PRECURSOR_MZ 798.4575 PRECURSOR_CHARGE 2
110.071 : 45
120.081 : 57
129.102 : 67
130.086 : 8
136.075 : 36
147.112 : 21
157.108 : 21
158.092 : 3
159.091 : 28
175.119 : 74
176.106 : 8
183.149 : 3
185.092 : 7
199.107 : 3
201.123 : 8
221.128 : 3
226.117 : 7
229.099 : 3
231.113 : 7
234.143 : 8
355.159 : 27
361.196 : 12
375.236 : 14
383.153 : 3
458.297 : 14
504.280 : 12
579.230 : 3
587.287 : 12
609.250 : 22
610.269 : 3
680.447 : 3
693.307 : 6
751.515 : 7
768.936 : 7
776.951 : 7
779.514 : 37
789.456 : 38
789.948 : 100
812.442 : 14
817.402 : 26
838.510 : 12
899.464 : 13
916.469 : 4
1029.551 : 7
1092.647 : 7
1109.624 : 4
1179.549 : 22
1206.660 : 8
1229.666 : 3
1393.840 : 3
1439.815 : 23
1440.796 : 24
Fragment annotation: {"175.119": "y1 +R", "375.236": "y3 +TV", "504.280": "y4 +E", "817.402": "y7 +PSE", "916.469": "y8 +V", "1029.551": "y9 +L", "1229.666": "y11 +SL", "1439.815": "y13 +PI", "680.447": "b6", "779.514": "b7 +V", "1092.647": "b10 +PSE", "157.108": "y1-H2O", "158.092": "y1-NH3", "899.464": "y8-NH3", "751.515": "a7", "789.456": "p-H2O++", "789.948": "p-NH3++"}
Peptide matches: {"RPISLLVPSEETVR": "near certain"}
Mods: none
Molecular formula: C70H122N20O22
Theoretical neutral mass: 1594.9043 Da
Matched intensity: 43%
Bonds covered: 8 of 13
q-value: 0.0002

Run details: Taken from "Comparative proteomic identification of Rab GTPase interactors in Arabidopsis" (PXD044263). Taxon: Arabidopsis thaliana. The sample: strain: Col-0; material: roots; treatment: naphthyl acetic acid; dose: 5 µM; time: 3 days after treatment (17 days growth); medium: 0.3x Murashige and Skoog, 1% sucrose, liquid; extract: anti-GFP co-immunoprecipitation of crosslinked microsomes. The sample was digested using trypsin. The experiment used Q Exactive as its mass spectrometer.